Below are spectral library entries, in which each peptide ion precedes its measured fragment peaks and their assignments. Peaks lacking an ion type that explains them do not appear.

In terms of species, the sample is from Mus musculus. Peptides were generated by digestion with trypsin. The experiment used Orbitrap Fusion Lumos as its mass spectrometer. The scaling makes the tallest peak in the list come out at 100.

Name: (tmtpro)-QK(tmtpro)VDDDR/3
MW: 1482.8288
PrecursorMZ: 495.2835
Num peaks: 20
112.0872 5 immonium R-17
158.0920 7 y1-17
175.1186 60 y1
273.1190 8 y2-17
290.1453 100 y2
305.2137 9 whole tag
388.1456 3 y3-17
405.1721 30 y3
433.2701 4 b1
482.8245 5 b3^2
489.2817 2 prec-18^3
503.1723 2 y4-17
520.1988 4 y4
619.2648 3 y5
762.4285 2 int K(tmtpro)VDD
865.5767 5 b2
1033.5555 4 y6-18
1079.6691 10 b4
1194.6945 27 b5
1309.7140 9 b6
Reliability: confident, 99%

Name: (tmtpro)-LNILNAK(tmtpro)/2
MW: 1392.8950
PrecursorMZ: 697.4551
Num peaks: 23
228.1340 5 int NI
305.2141 57 whole tag
390.3037 42 a1
418.2984 100 b1
451.3195 84 y1
504.3462 9 a2
522.3572 53 y2
532.3414 96 b2
617.4305 41 a3
619.3742 5 y3-17
636.4003 81 y3
645.4254 92 b3
688.4510 7 prec-18^2
730.5151 9 a4
749.4844 70 y4
758.5096 69 b4
844.5554 6 a5
862.5672 24 y5
872.5516 54 b5
915.6003 4 a6
943.5889 36 b6
959.5858 9 y6-17
976.6133 51 y6
Reliability: confident, 99%

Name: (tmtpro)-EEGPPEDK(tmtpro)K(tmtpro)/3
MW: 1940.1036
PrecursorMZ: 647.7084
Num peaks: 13
305.2141 88 whole tag
406.2617 22 a1
434.2570 100 b1
451.3198 84 y1
563.2986 80 b2
717.3805 29 b4
883.6217 78 y2
943.4685 21 b6
1058.4965 81 b7
1224.7476 19 y5
1321.7961 85 y6
1378.8188 62 y7
1507.8579 22 y8
Reliability: confident, 99%

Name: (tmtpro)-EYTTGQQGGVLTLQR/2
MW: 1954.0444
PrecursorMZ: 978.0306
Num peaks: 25
175.1187 46 y1
286.1512 24 y2-17
303.1773 13 y2
305.2143 44 whole tag
399.2339 11 y3-17
406.2622 22 a1
416.2610 17 y3
434.2571 100 b1
517.3091 21 y4
569.3248 9 a2
597.3207 33 b2
630.3943 13 y5
698.3690 27 b3
786.4805 9 y7
799.4138 17 b4
843.5026 22 y8
856.4377 17 b5
971.5598 9 y9
984.4951 24 b6
1156.6434 21 y11
1226.5945 8 b9
1257.7019 13 y12
1325.6714 7 b10
1358.7401 18 y13
1521.7935 17 y14
Reliability: confident, 99%

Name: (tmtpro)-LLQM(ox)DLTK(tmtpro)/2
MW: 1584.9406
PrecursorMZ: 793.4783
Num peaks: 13
305.2142 73 whole tag
390.3021 25 a1
418.2986 100 b1
451.3195 97 y1
531.3821 57 b2
552.3675 27 y2
659.4412 38 b3
665.4526 57 y3
780.4752 26 y4
857.5065 27 b5-64
863.5132 28 y5-64
921.4968 14 b5
1104.6570 29 y7-64
Reliability: confident, 99%

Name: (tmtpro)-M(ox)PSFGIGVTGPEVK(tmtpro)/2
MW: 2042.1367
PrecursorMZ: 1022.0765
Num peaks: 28
305.2138 47 whole tag
389.1819 10 int PSFG
451.3193 100 y1
452.2497 88 b1
502.2646 7 int PSFGI
550.3879 38 y2
559.2869 7 int PSFGIG
572.3354 14 b3-64
636.3333 8 b3
719.4050 19 b4-64
776.4231 22 b5-64
776.4844 44 y4
783.4036 8 b4
833.5052 79 y5
840.4241 18 b5
889.5099 30 b6-64
934.5516 74 y6
946.5304 32 b7-64
953.5078 13 b6
1033.6207 11 y7
1045.5981 30 b8-64
1090.6404 59 y8
1109.5983 13 b8
1146.6487 16 b9-64
1260.7490 27 y10
1407.8158 10 y11
1429.7662 10 b12-64
1591.9004 35 y13
Reliability: confident, 99%